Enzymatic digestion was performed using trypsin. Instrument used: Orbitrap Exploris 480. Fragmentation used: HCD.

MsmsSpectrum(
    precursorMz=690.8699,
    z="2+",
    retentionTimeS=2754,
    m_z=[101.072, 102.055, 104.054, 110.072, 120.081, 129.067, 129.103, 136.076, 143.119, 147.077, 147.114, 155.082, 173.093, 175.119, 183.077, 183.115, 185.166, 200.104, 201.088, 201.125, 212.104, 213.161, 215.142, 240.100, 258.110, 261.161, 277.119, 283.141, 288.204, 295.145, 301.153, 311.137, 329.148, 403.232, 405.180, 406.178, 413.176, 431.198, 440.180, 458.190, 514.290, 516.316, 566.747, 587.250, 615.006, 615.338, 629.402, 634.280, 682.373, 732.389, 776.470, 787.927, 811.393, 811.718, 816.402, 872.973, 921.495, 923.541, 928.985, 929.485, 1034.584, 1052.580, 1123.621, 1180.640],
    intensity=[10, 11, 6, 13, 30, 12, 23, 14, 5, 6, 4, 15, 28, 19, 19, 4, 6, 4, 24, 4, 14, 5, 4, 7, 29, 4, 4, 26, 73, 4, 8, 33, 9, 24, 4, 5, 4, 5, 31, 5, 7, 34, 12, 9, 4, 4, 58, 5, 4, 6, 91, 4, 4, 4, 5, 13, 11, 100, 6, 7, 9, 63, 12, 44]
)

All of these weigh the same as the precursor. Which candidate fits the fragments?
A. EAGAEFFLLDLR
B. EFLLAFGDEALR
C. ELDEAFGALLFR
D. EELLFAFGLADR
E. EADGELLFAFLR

(A)
b and y ions matched: 14 for A, 3 for B, 1 for C, 1 for D and 4 for E.

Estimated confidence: very strong
Fragment matches:
923.54: y7
776.47: y6
288.20: y2
1052.58: y8
629.40: y5
1180.64: y10
516.32: y4
311.14: b4-H2O
440.18: b5-H2O
120.08: immonium F
258.11: b3
173.09: a2
201.09: b2
403.23: y3
183.08: b2-H2O
175.12: y1
129.07: int. AG
1123.62: y9
102.06: a1
101.07: int. AG-CO
587.25: b6-H2O
329.15: b4
301.15: a4
240.10: b3-H2O
458.19: b5
261.16: int. FL
277.12: int. EF
405.18: int. GAEF
295.15: int. FF
200.10: int. AGA